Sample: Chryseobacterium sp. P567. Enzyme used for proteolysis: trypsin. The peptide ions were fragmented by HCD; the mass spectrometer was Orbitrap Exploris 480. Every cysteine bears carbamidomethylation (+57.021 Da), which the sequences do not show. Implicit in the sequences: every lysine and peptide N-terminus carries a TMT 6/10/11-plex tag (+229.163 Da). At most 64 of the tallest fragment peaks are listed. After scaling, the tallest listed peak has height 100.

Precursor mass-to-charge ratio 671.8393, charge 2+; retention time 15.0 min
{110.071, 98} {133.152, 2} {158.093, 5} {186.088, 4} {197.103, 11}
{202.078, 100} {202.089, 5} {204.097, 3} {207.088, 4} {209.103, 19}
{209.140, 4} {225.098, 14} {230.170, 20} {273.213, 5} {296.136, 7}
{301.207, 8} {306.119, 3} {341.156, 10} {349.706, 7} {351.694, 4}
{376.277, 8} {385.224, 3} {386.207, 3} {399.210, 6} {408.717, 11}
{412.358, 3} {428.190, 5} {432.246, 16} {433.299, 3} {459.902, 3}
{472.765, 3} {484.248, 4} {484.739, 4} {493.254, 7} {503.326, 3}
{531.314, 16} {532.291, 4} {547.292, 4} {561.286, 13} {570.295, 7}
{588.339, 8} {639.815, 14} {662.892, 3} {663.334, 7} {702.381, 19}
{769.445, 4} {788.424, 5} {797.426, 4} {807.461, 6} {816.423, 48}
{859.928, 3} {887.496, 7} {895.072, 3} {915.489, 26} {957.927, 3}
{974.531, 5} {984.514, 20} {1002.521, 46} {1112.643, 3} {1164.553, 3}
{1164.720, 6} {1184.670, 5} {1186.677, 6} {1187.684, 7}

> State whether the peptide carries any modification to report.
Negative.

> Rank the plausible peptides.
AMVGNNVSHAN (confidence 0.99)

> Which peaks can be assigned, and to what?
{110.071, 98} [immonium H] {133.152, 2} [?] {158.093, 5} [?] {186.088, 4} [y2-H2O+] {197.103, 11} [internal-SH-CO]
{202.078, 100} [?] {202.089, 5} [?] {204.097, 3} [y2+] {207.088, 4} [internal-SH-H2O] {209.103, 19} [internal-HA]
{209.140, 4} [?] {225.098, 14} [internal-SH] {230.170, 20} [tag ion] {273.213, 5} [a1+] {296.136, 7} [internal-SHA]
{301.207, 8} [b1+] {306.119, 3} [?] {341.156, 10} [y3+] {349.706, 7} [?] {351.694, 4} [?]
{376.277, 8} [?] {385.224, 3} [?] {386.207, 3} [?] {399.210, 6} [?] {408.717, 11} [?]
{412.358, 3} [?] {428.190, 5} [y4+] {432.246, 16} [b2+] {433.299, 3} [?] {459.902, 3} [?]
{472.765, 3} [?] {484.248, 4} [?] {484.739, 4} [?] {493.254, 7} [?] {503.326, 3} [a3+]
{531.314, 16} [b3+] {532.291, 4} [?] {547.292, 4} [?] {561.286, 13} [b9-H2O++] {570.295, 7} [b9++]
{588.339, 8} [b4+] {639.815, 14} [?] {662.892, 3} [?] {663.334, 7} [precursor-NH3++] {702.381, 19} [b5+]
{769.445, 4} [?] {788.424, 5} [a6+] {797.426, 4} [?] {807.461, 6} [?] {816.423, 48} [b6+]
{859.928, 3} [?] {887.496, 7} [a7+] {895.072, 3} [?] {915.489, 26} [b7+] {957.927, 3} [?]
{974.531, 5} [a8+] {984.514, 20} [b8-H2O+] {1002.521, 46} [b8+] {1112.643, 3} [?] {1164.553, 3} [?]
{1164.720, 6} [?] {1184.670, 5} [?] {1186.677, 6} [?] {1187.684, 7} [?]

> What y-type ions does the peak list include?
y2, y3 and y4.

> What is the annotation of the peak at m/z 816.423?
The annotation at m/z 816.423 is b6+, which stands for the first 6 residues (AMVGNN), charge 1+.

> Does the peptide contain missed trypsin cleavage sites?
None present.